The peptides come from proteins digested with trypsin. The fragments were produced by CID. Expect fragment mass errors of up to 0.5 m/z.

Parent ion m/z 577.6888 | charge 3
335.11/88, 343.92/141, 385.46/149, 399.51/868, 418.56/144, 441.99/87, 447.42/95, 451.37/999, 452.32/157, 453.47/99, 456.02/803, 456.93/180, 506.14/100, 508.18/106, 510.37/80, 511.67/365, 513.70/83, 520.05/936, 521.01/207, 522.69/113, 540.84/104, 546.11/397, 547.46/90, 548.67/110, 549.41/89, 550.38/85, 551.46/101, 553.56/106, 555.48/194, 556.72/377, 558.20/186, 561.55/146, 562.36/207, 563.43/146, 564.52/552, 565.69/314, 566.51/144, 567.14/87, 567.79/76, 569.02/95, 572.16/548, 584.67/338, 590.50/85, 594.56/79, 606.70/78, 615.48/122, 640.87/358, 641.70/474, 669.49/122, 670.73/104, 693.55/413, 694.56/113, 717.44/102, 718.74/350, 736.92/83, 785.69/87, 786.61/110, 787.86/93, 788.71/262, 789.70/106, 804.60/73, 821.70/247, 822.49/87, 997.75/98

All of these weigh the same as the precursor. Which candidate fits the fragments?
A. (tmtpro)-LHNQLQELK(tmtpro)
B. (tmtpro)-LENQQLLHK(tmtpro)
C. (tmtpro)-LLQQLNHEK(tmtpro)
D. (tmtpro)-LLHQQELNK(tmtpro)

A fits best. Matched b and y ion counts: 13 for A, 5 for B, 5 for C and 5 for D.

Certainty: almost certain
Marked peaks: 399.51 [b4^2], 451.37 [y1], 452.32 [y1 M+1], 456.02 [b5^2], 520.05 [b6^2], 547.46 [y2-NH3], 555.48 [b2], 564.52 [y2], 572.16 [precursor-H2O^3], 584.67 [b7^2], 640.87 [b8^2], 669.49 [b3], 693.55 [y3], 694.56 [y3 M+1], 804.60 [y4-NH3]